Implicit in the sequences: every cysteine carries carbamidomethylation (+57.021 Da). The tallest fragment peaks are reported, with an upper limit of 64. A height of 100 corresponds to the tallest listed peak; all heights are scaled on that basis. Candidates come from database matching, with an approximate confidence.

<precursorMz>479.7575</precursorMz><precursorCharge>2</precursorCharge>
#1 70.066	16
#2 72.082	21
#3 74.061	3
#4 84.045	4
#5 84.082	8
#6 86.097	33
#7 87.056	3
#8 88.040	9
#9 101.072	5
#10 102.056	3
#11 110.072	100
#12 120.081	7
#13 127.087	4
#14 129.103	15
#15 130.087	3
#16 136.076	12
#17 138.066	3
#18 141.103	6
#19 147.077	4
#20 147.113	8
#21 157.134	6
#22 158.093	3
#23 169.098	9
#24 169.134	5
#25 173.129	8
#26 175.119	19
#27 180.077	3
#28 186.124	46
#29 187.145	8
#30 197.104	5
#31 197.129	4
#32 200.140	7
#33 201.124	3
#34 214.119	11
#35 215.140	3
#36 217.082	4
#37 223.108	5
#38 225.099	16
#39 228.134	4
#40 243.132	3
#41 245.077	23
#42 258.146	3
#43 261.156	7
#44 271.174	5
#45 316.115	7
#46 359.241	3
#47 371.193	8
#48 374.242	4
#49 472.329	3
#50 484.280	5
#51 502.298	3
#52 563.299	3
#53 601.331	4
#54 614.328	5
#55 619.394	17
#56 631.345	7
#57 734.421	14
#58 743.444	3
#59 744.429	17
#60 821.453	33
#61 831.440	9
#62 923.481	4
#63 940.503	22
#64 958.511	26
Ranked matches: {"HSDFLAIR": 0.99}
Modified residues: none | Molecular formula: C43H67N13O12 | Monoisotopic mass: 957.5032 Da | Error: -2.9 ppm | Explained intensity: 44% | Order not fixed by the main ion series: A6-I7
Assigned peaks: [(86.097, "Imm-L/I"), (88.040, "Imm-D"), (110.072, "Imm-H"), (120.081, "Imm-F"), (158.093, "y_1-NH3"), (175.119, "y_1"), (197.104, "a_2"), (225.099, "b_2"), (271.174, "y_2-NH3"), (359.241, "y_3"), (472.329, "y_4"), (619.394, "y_5"), (734.421, "y_6"), (821.453, "y_7"), (958.511, "p")]

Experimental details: Sample source (organism): Sordaria macrospora. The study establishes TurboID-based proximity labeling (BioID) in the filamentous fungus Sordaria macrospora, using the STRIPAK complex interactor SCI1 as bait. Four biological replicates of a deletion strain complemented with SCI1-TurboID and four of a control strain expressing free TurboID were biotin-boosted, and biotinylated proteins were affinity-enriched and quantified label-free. Experimental condition: material: mycelium; medium: Sordaria Westergaard's medium with 50 nM biotin and 40 mg/L arginine; time: 4 days growth; treatment: biotin boost 10 µM, 30 min; extract: biotin affinity purification (Strep-Tactin). Digestion: trypsin. Data were collected on Q Exactive HF. The software merged each recognised isotope cluster into one peak at charge 1.